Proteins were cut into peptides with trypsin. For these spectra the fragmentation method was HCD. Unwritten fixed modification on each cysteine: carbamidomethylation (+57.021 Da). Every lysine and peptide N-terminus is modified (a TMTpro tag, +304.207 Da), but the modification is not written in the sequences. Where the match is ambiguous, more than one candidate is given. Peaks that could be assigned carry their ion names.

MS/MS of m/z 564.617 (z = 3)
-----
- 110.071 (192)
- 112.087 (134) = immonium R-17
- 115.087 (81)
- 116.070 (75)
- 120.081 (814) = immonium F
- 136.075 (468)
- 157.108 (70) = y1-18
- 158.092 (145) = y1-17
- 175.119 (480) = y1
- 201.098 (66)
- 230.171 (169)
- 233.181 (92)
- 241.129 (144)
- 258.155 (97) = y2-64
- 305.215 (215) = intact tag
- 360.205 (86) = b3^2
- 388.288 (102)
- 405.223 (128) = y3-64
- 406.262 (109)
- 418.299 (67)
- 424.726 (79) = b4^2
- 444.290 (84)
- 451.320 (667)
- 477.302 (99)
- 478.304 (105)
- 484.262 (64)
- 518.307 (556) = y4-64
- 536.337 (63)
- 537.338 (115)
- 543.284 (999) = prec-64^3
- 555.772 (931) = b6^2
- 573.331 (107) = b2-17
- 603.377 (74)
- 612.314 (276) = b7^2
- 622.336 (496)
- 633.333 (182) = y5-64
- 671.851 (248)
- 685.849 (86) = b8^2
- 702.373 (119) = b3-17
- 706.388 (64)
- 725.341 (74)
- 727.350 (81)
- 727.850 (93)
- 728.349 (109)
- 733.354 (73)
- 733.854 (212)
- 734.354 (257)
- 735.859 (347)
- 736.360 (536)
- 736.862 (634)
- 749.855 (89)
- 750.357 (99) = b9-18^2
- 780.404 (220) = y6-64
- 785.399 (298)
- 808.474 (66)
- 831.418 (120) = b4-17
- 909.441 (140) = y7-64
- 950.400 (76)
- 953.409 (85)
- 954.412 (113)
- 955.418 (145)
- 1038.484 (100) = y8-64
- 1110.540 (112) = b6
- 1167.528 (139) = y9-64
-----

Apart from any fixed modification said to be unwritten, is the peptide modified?
Yes, this peptide carries oxidation on M9.

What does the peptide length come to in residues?
It contains 10 residues.

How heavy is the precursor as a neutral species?
1690.829 Da, calculated as (m/z − 1.00728) × 3.

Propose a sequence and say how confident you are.
#1 REEEFDLFM(+15.99)R, 99%

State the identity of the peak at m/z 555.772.
What appears at m/z 555.772 is b6^2, namely the first 6 residues (REEEFD), charge 2+.

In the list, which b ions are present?
b3, b4, b6, b7 and b8.

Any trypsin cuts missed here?
The chain stayed uncut after R1, which makes 1.

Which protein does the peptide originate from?
SWI/SNF-related matrix-associated actin-dependent regulator of chromatin subfamily A member 2 (SMARCA2, P51531), residues 1246 to 1255.